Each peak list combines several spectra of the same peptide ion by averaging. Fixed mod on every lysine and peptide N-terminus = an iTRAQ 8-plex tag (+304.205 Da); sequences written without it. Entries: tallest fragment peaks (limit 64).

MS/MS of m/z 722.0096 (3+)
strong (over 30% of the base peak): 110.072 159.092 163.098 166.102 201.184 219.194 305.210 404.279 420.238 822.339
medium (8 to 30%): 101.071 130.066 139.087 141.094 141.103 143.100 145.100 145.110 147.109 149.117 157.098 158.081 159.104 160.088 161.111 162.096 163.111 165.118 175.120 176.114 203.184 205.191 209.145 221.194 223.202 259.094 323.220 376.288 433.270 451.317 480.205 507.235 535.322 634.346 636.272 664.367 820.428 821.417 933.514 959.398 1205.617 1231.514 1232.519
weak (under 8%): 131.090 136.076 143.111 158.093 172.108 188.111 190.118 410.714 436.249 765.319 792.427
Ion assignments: y1 +R = 175.120 | y5 = 507.235 | y6 +E = 636.272 | y7 +E = 765.319 | y8 +G = 822.339 | y9 +H = 959.398 | y9++ = 480.205 | y12 +SGQ = 1231.514 | b1 +Q = 433.270 | b3 +SN = 634.346 | b4 +W = 820.428 | b5 +L = 933.514 | b8 +SGQ = 1205.617 | y1-NH3 = 158.093 | a4 = 792.427 | immonium Q = 101.071 | immonium H = 110.072 | immonium W = 159.092 | whole tag = 305.210 | y12 isotope = 1232.519
Call: QSNWLSGQHGEEGGSMR
Conf.: 99%
Lower-ranked matches: none close
Monoisotopic mass: 2163.0070 Da | Matched intensity: 32% | Species: Escherichia coli

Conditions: The specimen is from Escherichia coli. Fragmentation: HCD.